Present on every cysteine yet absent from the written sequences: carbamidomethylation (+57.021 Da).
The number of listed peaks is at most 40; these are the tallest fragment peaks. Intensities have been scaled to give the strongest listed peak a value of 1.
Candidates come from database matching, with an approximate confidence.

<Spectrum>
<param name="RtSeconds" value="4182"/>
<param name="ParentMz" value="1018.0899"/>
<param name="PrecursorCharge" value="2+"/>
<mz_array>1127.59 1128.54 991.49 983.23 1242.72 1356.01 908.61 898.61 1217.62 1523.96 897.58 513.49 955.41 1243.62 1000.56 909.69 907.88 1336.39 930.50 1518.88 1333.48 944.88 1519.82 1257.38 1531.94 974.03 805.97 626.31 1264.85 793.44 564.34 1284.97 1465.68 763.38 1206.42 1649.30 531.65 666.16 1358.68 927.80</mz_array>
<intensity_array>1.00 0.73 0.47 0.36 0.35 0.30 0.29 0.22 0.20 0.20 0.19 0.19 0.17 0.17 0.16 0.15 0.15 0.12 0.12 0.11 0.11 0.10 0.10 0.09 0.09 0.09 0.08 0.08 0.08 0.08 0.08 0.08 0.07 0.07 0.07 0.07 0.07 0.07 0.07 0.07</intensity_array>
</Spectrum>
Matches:
1. LQKFYIDPYKLLPLQR, probability 90%
Elemental formula: C99H155N23O23 | Intensity explained: 52% | Bond coverage: 7 of 15 | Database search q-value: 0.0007 | From protein: H/ACA ribonucleoprotein complex subunit 1 (GAR1, Q9NY12) | Residues the ladder does not order: L1-Q2, K3-F4, P8-L11, P13-R16
Identified fragments: y4 at 513.49, y5 at 626.31, y9 at 1127.59, y9++ at 564.34, y10 at 1242.72, y11 at 1356.01, y12 at 1518.88, y14++ at 897.58, b6 at 793.44, b7 at 908.61, b7 iso1 at 909.69, y9 iso1 at 1128.54, y10 iso1 at 1243.62, y12 iso1 at 1519.82

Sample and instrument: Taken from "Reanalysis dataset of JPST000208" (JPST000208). The sample comes from Homo sapiens. SILAC-labelled cell lysates (SW480 light, SW620 heavy) mixed, digested, separated by strong cation exchange fractionation followed by reversed-phase nanoLC-MS/MS with CID on an LTQ Orbitrap Velos. Conditions of this sample: material: cultured cells; health: colorectal cancer; mixed cell lines: SW480 (non-metastatic) and SW620 (metastatic). Cleavage enzyme: trypsin. Run on LTQ Orbitrap Velos. Low-resolution MS/MS; allow 0.5 m/z on fragment masses.